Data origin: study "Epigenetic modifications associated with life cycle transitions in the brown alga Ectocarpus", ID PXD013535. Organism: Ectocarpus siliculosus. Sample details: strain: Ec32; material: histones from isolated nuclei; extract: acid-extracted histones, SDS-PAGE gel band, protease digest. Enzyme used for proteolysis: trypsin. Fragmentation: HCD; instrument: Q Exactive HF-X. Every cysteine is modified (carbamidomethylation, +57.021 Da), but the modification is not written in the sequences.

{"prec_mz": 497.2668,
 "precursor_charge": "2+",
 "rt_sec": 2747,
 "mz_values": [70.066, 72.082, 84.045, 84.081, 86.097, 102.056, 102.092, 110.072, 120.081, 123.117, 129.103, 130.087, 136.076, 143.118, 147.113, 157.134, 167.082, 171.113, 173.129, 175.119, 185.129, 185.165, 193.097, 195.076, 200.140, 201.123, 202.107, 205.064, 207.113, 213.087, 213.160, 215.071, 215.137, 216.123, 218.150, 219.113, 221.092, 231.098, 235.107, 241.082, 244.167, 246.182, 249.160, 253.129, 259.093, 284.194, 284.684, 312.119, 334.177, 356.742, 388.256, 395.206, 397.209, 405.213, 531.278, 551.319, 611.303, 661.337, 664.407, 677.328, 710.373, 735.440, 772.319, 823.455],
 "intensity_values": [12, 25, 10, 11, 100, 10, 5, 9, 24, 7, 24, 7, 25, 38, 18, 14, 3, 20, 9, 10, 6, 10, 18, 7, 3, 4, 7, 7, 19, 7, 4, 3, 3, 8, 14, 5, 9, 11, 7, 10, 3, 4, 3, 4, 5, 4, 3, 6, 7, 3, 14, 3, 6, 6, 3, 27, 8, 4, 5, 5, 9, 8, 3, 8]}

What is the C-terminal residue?
K, lysine.

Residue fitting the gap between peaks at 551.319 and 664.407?
The gap amounts to 113.088; the matching residue is leucine or isoleucine (L/I) at residue mass 113.084.

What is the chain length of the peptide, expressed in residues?
9 residues.

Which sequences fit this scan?
EEAIYGLAK (99%)

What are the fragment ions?
L/I immonium	86.097
y5	551.319
Y immonium	136.076
y1-H2O	129.103
y1	147.113
y4	388.256
y2	218.150
K-NH3 immonium	84.081
a2	231.098
E-H2O immonium	84.045
b2-H2O	241.082
a1	102.056
y7	735.440
y1-NH3	130.087
IYG internal	334.177
AIYG internal	405.213
b3-H2O	312.119
b2	259.093
y6	664.407
y2-NH3	201.123
y2-H2O	200.140